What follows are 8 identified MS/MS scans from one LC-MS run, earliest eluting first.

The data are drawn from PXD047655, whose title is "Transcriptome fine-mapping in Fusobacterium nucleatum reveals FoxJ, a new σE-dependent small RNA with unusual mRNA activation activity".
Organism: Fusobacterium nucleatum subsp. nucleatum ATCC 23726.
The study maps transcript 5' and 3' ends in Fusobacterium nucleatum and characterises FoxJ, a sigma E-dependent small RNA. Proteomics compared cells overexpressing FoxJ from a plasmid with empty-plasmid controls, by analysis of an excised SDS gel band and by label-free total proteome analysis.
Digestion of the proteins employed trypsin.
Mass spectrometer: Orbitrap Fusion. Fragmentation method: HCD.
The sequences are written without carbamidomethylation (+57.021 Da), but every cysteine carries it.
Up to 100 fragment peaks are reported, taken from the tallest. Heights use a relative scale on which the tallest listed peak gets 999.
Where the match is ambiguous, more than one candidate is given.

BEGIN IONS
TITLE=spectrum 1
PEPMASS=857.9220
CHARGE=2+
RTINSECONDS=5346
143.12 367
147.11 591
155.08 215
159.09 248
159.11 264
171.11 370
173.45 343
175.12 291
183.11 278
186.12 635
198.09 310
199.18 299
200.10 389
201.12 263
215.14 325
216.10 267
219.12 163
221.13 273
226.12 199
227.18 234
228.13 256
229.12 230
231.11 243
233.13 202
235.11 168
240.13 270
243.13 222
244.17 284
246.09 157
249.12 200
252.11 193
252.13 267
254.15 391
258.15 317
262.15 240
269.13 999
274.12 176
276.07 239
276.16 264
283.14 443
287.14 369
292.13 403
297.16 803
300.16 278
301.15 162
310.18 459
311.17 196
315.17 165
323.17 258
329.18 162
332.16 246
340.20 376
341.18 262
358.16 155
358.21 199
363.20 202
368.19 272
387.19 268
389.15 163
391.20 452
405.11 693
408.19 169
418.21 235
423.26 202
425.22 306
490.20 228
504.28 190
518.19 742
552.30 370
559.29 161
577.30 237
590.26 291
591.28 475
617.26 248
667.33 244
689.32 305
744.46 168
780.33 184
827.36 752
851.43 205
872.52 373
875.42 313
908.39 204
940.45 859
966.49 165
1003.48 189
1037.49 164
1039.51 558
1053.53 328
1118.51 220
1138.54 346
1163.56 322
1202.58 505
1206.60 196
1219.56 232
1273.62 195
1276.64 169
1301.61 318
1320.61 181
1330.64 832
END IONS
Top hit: IDGKYTADFLWEEK (probable, 90%)
Matched peaks: 147.11 (y1), 159.09 (imm. W), 201.12 (a2), 229.12 (b2), 258.15 (a3), 276.16 (y2), 387.19 (y3-H2O), 559.29 (b5-H2O), 577.30 (b5), 591.28 (y4), 851.43 (y6), 1037.49 (y8), 1138.54 (y9), 1301.61 (y10)
Likely interfering peptide: AGASVGAYVICDEIYK, charge 2, m/z 858.42; its peaks: 200.10 (b3), 287.14 (b4), 310.18 (y2), 423.26 (y3), 552.30 (y4), 667.33 (y5), 827.36 (y6), 940.45 (y7), 1039.51 (y8), 1202.58 (y9), 1273.62 (y10), 1330.64 (y11)

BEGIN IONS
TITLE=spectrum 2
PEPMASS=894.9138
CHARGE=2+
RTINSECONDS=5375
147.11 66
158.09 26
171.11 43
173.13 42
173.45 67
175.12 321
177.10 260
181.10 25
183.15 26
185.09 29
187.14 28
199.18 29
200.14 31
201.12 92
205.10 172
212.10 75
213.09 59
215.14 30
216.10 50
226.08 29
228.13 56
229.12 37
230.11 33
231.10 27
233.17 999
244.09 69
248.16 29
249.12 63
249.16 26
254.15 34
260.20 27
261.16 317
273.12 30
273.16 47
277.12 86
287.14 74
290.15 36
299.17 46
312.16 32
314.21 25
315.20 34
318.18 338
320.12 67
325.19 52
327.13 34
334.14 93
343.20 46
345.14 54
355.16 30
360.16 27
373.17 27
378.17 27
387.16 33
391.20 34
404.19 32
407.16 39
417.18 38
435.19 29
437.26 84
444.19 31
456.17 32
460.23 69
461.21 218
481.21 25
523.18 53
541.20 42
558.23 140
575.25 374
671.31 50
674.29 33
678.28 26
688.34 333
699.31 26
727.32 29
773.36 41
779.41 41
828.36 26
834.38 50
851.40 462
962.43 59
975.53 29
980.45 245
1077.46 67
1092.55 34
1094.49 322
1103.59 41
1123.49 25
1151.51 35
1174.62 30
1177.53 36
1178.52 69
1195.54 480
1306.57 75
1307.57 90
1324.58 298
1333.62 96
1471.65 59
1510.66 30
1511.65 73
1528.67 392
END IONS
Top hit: FIGFETNEYLNGNDR (secure, 99%)
Matched peaks: 158.09 (y1-NH3), 171.11 (int(IG)), 175.12 (y1), 177.10 (int(GF-CO)), 200.14 (int(LN-CO)), 205.10 (int(GF)), 213.09 (int(ET-H2O)), 216.10 (int(TN)), 226.08 (int(NE-H2O)), 228.13 (int(LN)), 231.10 (int(ET)), 233.17 (a2), 244.09 (int(NE)), 249.12 (int(FE-CO)), 261.16 (b2), 273.12 (y2-NH3), 277.12 (int(FE)), 290.15 (y2), 318.18 (b3), 327.13 (int(ETN-H2O)), 334.14 (int(GFE)), 345.14 (int(ETN)), 360.16 (int(FET-H2O)), 378.17 (int(FET)), 387.16 (y3-NH3), 391.20 (int(YLN)), 404.19 (y3), 407.16 (int(NEY)), 435.19 (int(GFET)), 444.19 (y4-NH3), 461.21 (y4), 558.23 (y5-NH3), 575.25 (y5), 671.31 (y6-NH3), 688.34 (y6), 727.32 (y12-H2O++), 834.38 (y7-NH3), 851.40 (y7), 962.43 (y8-H2O), 980.45 (y8), 1077.46 (y9-NH3), 1094.49 (y9), 1177.53 (y10-H2O), 1178.52 (y10-NH3), 1195.54 (y10), 1306.57 (y11-H2O), 1307.57 (y11-NH3), 1324.58 (y11), 1471.65 (y12), 1510.66 (y13-H2O), 1511.65 (y13-NH3), 1528.67 (y13)

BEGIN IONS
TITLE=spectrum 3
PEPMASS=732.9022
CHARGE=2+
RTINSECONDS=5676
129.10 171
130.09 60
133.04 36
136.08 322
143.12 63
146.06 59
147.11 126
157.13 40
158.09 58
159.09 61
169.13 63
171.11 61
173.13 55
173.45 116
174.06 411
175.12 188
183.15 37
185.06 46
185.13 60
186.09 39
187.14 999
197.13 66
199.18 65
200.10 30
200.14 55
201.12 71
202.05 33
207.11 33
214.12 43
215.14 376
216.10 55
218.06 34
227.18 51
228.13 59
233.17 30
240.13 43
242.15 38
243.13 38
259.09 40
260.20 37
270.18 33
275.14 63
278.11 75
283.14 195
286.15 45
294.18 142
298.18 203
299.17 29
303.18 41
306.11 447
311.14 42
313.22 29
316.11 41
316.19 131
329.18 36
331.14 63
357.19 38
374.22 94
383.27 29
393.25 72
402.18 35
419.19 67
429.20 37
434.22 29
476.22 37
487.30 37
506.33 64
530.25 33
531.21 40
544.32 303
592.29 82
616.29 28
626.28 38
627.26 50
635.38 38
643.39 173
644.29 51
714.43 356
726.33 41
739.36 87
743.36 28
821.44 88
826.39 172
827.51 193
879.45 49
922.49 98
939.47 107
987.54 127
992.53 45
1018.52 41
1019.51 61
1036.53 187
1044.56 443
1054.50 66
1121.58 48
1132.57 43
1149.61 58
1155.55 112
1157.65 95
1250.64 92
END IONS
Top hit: TLTINTGEELVFK (secure, 99%)
Matched peaks: 129.10 (y1-H2O), 130.09 (y1-NH3), 147.11 (y1), 187.14 (a2), 197.13 (b2-H2O), 215.14 (b2), 294.18 (y2), 298.18 (b3-H2O), 316.11 (int(GEE)), 316.19 (b3), 329.18 (int(TIN)), 393.25 (y3), 429.20 (int(GEEL)), 506.33 (y4), 635.38 (y5), 821.44 (y7), 922.49 (y8), 1018.52 (y9-H2O), 1019.51 (y9-NH3), 1036.53 (y9), 1149.61 (y10)

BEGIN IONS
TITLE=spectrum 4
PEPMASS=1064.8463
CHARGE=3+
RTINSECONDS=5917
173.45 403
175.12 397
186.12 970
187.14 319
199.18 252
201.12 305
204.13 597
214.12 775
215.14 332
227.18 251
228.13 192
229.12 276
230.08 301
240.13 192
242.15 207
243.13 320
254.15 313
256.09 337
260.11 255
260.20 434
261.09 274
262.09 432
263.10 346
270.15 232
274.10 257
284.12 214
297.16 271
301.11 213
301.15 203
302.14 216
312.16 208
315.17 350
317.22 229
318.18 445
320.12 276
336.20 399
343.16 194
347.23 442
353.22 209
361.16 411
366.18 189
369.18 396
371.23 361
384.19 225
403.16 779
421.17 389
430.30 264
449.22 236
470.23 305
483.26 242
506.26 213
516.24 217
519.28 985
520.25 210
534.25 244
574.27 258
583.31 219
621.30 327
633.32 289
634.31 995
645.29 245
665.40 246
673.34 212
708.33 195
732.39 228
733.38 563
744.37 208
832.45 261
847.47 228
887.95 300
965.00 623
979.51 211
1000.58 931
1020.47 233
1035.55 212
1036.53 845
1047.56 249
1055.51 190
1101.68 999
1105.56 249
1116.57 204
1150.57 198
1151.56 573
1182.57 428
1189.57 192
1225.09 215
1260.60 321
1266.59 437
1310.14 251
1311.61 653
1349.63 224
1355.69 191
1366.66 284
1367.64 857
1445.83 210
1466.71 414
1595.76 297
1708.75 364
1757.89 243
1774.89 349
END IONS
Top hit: NVTCVVAACENSIGPNAYRPGDILTAMNGK (probable, 90%)
Matched peaks: 186.12 (a2), 204.13 (y2), 214.12 (b2), 242.15 (int(VAA)), 297.16 (b3-H2O), 301.15 (y3-NH3), 315.17 (b3), 318.18 (y3), 361.16 (int(VTC)), 449.22 (y4), 520.25 (y5), 574.27 (b5), 621.30 (y6), 673.34 (b6), 744.37 (b7), 847.47 (y8), 887.95 (y17++), 1116.57 (y11), 1189.57 (y22++), 1225.09 (y23++), 1260.60 (y24++), 1310.14 (y25++), 1774.89 (y17)

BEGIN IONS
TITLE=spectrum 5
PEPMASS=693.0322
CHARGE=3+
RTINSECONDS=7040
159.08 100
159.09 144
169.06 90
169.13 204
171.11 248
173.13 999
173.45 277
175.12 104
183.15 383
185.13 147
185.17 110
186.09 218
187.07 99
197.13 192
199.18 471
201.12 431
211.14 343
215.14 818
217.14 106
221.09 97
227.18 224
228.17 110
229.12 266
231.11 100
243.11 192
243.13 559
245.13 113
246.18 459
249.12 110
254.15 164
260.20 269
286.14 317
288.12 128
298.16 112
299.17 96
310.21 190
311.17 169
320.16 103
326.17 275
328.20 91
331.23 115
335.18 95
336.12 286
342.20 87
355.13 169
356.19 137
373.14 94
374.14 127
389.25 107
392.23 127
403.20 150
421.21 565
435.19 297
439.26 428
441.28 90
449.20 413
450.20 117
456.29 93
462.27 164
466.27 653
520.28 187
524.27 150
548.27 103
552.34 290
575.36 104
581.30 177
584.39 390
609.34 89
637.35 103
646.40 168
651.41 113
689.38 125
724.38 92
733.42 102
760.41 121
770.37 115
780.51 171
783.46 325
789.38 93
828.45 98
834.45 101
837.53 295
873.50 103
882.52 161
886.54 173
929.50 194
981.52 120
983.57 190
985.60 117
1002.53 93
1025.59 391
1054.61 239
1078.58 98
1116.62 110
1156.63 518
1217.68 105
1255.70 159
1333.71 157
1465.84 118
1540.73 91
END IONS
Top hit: IGQGIEFDYATVHAIMAIK (probable, 90%)
Matched peaks: 171.11 (b2), 260.20 (y2), 299.17 (b3), 328.20 (a4), 331.23 (y3), 356.19 (b4), 392.23 (y7++), 462.27 (y4), 575.36 (y5), 581.30 (b6-NH3), 609.34 (y11++), 646.40 (y6), 783.46 (y7), 882.52 (y8), 983.57 (y9), 1054.61 (y10), 1217.68 (y11)
Likely interfering peptide: TVEENVAFALEIANWNKK, charge 3, m/z 692.70; its peaks: 201.12 (b2), 389.25 (y3), 689.38 (y5), 760.41 (y6), 873.50 (y7), 1002.53 (y8)

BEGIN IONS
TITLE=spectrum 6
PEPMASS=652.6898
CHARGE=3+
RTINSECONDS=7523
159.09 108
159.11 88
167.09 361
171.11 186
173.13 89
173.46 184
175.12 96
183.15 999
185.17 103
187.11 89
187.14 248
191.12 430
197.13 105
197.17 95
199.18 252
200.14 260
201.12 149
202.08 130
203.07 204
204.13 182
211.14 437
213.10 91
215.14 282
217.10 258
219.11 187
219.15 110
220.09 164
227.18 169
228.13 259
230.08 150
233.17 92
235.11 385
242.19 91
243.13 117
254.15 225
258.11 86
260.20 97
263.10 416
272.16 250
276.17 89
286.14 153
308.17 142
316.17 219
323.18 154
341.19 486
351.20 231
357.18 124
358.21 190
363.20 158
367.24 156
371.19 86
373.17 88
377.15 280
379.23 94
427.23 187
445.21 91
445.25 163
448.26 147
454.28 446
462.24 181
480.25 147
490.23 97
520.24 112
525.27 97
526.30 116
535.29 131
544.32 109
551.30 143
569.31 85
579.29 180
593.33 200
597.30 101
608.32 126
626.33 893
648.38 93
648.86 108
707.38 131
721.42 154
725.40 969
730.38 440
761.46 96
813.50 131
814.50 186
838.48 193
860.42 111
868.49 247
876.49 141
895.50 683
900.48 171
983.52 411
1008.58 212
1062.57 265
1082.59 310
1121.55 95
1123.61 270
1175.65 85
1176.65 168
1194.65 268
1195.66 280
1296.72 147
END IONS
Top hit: FDNIGITLVDFKIEFGK (secure, 99%)
Matched peaks: 187.11 (y2-NH3), 204.13 (y2), 235.11 (a2), 254.15 (int(GIT-H2O)), 263.10 (b2), 272.16 (int(GIT)), 351.20 (y3), 377.15 (b3), 462.24 (y4-H2O), 480.25 (y4), 490.23 (b4), 593.33 (y5), 648.86 (y11++), 721.42 (y6), 838.48 (y15-H2O++), 868.49 (y7), 983.52 (y8), 1082.59 (y9), 1296.72 (y11)

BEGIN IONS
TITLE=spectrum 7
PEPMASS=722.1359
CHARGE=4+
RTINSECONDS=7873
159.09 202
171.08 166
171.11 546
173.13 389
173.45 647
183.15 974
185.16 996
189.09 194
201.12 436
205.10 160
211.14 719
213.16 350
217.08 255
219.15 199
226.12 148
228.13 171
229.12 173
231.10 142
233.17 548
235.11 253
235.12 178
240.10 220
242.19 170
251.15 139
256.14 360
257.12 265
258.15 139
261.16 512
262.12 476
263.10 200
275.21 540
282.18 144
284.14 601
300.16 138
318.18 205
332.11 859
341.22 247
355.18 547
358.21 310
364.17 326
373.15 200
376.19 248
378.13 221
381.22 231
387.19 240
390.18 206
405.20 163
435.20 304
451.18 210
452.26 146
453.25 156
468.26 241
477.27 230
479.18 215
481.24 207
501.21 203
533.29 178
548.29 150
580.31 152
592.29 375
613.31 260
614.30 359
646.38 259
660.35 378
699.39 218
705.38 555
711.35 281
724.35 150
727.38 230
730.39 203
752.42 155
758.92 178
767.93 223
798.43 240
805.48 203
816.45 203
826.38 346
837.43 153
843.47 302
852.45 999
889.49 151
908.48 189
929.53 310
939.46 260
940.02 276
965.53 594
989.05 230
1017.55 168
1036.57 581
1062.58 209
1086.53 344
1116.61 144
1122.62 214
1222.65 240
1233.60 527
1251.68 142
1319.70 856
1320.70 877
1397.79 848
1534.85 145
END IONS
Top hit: AVTDDFLFVTEIHPALVEEILKEEK (probable, 90%)
Matched peaks: 171.11 (b2), 258.15 (y2-H2O), 387.19 (b4), 405.20 (y3), 533.29 (y4), 646.38 (y5), 699.39 (y12++), 758.92 (y13-H2O++), 767.93 (y13++), 989.05 (y17++), 1017.55 (y8), 1062.58 (y18++), 1116.61 (y9), 1397.79 (y12), 1534.85 (y13)

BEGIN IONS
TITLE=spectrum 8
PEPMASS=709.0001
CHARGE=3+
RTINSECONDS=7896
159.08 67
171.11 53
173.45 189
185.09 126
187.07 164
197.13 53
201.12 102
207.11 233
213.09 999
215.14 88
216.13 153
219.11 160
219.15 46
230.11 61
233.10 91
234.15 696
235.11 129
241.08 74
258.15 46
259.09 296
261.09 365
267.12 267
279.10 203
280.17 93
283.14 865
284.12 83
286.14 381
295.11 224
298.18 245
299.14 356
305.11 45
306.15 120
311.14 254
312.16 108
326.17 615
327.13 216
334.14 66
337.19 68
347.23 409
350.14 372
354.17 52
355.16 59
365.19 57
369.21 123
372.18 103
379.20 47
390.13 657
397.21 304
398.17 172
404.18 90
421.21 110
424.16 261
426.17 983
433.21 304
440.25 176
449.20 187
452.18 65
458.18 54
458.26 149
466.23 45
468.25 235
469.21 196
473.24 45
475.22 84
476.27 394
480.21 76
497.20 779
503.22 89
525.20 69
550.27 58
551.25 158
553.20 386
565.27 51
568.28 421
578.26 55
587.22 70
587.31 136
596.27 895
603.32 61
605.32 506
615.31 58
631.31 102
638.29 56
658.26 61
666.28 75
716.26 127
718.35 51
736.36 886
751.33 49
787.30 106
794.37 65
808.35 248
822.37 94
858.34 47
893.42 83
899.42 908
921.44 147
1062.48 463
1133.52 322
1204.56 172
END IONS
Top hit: FYDAVPDIAAYYMEEISK (secure, 99%)
Matched peaks: 159.08 (int(DA-CO)), 171.11 (int(AV)), 185.09 (int(PD-CO)), 187.07 (int(DA)), 197.13 (int(VP)), 201.12 (int(IS)), 207.11 (int(AY-CO)), 213.09 (int(PD)), 216.13 (y2-H2O), 233.10 (int(ME-CO)), 234.15 (y2), 235.11 (int(AY)), 241.08 (int(EE-H2O)), 259.09 (int(EE)), 261.09 (int(ME)), 267.12 (int(YM-CO)), 279.10 (int(YD)), 283.14 (a2), 286.14 (int(DAV)), 295.11 (int(YM)), 299.14 (int(YY-CO)), 306.15 (int(AAY)), 311.14 (b2), 312.16 (int(VPD)), 326.17 (int(PDI)), 327.13 (int(YY)), 347.23 (y3), 350.14 (int(YDA)), 354.17 (int(EEI-H2O)), 372.18 (int(EEI)), 390.13 (int(MEE)), 397.21 (int(PDIA)), 398.17 (a3), 424.16 (int(YME)), 426.17 (b3), 449.20 (int(YDAV)), 458.18 (int(YYM)), 458.26 (y4-H2O), 468.25 (int(PDIAA)), 469.21 (a4), 476.27 (y4), 497.20 (b4), 503.22 (int(MEEI)), 553.20 (int(YMEE)), 568.28 (a5), 578.26 (b5-H2O), 587.22 (int(YYME)), 587.31 (y5-H2O), 596.27 (b5), 605.32 (y5), 631.31 (int(PDIAAY)), 718.35 (y6-H2O), 736.36 (y6), 808.35 (b7), 899.42 (y7), 921.44 (b8), 1062.48 (y8), 1133.52 (y9), 1204.56 (y10)